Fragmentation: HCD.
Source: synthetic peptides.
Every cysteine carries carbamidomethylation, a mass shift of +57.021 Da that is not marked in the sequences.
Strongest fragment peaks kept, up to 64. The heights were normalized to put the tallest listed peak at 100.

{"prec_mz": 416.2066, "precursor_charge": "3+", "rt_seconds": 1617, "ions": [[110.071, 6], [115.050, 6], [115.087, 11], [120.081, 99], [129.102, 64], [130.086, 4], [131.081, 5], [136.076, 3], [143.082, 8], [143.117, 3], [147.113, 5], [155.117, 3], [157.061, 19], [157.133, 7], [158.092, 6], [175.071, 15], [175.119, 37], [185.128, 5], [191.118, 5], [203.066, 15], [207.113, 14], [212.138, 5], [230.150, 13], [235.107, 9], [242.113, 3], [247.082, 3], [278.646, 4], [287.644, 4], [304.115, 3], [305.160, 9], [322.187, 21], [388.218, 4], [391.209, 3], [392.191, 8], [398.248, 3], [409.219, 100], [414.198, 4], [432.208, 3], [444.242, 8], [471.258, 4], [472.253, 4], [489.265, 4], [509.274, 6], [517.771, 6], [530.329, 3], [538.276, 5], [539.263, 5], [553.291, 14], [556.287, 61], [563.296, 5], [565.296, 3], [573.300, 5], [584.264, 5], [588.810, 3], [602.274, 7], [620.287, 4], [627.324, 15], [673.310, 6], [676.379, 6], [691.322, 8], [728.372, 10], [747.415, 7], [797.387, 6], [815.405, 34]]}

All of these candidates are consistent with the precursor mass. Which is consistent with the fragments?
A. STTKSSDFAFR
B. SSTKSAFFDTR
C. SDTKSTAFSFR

Select C (SDTKSTAFSFR).

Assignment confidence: very strong
Peak annotations:
120.081 immonium F
158.092 y1-NH3
175.071 a2
175.119 y1
203.066 b2
207.113 int(FS-CO)
212.138 int(TK-H2O)
230.150 int(TK)
235.107 int(FS)
278.646 y4²⁺
304.115 b3
305.160 y2-NH3
322.187 y2
388.218 int(KSTA)
391.209 y3-H2O
392.191 y3-NH3
409.219 y3
414.198 b4-H2O
432.208 b4
472.253 y8²⁺
538.276 y4-H2O
539.263 y4-NH3
556.287 y4
602.274 b6-H2O
620.287 b6
627.324 y5
673.310 b7-H2O
691.322 b7
728.372 y6
797.387 y7-H2O
815.405 y7